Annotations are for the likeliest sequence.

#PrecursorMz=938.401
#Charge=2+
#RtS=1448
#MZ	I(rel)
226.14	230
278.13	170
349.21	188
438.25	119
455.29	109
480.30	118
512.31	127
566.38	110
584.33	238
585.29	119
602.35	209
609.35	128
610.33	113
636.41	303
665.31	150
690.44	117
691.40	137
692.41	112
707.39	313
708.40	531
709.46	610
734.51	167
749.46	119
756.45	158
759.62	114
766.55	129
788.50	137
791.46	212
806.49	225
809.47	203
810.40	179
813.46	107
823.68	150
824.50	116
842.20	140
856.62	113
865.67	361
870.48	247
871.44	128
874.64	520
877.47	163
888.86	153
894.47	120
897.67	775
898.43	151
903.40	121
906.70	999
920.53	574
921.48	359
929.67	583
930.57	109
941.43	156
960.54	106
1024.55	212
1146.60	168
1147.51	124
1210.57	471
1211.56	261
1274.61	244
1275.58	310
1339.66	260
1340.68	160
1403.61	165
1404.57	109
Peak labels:
278.13 y2 +MK
349.21 y3 +A
512.31 y4 +Y
756.45 y6 +PM[Oxidation]
813.46 y7 +G
870.48 y8 +G
941.43 y9 +A
1274.61 y12 +GEM[Oxidation]
1403.61 y13 +E
766.55 y14++ +K
823.68 y15++ +N
602.35 b5
788.50 b7 +GE
865.67 b16++
455.29 b4-H2O
584.33 b5-H2O
609.35 y11++ or b12++
929.67 p-H2O++
871.44 y8 isotope
1404.57 y13 isotope
First choice: ETNKEGEM[Oxidation]AGGPM[Oxidation]YAMK
Posterior probability: 99%
Mods: oxidation on M8 and oxidation on M13
Elemental formula: C76H122N20O29S3
Monoisotopic mass: 1874.7849 Da
Intensity explained: 26%
Measured neutral mass: 1874.787 Da

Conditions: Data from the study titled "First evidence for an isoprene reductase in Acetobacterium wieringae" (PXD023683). Sample conditions: organism: enrichment culture (Acetobacterium wieringae and Comamonas sp.); material: cells; medium: H2/bicarbonate minimal medium; treatment: no isoprene; time: 10 days. Cleaved with trypsin. Precursors were fragmented using HCD; instrument: Orbitrap Fusion Lumos. Fragment tolerance: 0.5 m/z.